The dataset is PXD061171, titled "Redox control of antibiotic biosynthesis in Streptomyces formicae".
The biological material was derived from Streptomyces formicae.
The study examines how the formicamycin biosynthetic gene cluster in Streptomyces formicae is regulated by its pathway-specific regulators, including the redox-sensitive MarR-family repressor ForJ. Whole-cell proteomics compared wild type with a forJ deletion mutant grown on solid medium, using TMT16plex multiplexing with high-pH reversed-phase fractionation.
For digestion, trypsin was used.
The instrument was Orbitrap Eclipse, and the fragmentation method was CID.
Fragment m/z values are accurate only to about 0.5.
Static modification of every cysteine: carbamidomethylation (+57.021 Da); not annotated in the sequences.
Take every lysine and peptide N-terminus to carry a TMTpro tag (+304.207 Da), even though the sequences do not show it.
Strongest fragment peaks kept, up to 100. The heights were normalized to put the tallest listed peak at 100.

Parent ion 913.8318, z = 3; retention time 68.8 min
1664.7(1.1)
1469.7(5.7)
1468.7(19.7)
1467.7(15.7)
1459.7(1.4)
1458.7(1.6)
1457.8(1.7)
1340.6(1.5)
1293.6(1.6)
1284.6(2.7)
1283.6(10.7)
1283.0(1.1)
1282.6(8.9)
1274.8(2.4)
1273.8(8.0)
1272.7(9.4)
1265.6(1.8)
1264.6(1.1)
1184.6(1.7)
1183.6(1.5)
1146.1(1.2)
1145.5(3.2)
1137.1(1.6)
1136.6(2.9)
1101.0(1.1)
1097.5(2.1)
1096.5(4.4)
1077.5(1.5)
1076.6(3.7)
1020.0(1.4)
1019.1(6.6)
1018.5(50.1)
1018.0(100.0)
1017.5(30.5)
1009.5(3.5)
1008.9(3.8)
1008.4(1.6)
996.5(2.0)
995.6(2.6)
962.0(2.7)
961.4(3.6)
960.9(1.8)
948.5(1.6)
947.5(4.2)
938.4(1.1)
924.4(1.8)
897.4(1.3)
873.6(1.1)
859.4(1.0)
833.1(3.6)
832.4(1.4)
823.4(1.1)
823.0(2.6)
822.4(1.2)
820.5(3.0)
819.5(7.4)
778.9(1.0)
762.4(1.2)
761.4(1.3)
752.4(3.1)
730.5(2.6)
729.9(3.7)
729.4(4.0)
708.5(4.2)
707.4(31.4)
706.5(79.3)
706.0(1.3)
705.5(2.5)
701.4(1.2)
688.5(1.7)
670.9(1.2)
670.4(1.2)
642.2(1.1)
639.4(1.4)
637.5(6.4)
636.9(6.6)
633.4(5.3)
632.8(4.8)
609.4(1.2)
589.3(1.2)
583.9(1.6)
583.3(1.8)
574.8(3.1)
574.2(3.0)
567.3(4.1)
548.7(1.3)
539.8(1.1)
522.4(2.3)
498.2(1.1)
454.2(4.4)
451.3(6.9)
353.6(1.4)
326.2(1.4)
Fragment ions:
m/z 451.3: y1+
m/z 522.4: y2+
m/z 706.5: y4+
m/z 819.5: y5+
m/z 947.5: y6+
m/z 1076.6: y7+
m/z 1272.7: y9+
m/z 636.9: y9++
m/z 1457.8: y11+
m/z 729.4: y11++
m/z 995.6: b7+
m/z 1096.5: b8+
m/z 1282.6: b10+
m/z 1467.7: b12+
m/z 1018.0: b17++
m/z 632.8: b10-H2O++
m/z 707.4: y4+ iso1
m/z 820.5: y5+ iso1
m/z 948.5: y6+ iso1
m/z 996.5: b7+ iso1
m/z 1077.5: y7+ iso1
m/z 1097.5: b8+ iso1
m/z 1273.8: y9+ iso1
m/z 1458.7: y11+ iso1
Suggested sequence: QGVGDYATSVGQPVEQLPSAK
Certainty: secure, 99%
Monoisotopic mass: 2738.4736 Da
Precursor mass error: -0.0 ppm
Explained intensity: 55%
Bond coverage: 10 of 20
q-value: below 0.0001
Protein's organism: Streptomyces formicae
Measured neutral mass: 2738.474 Da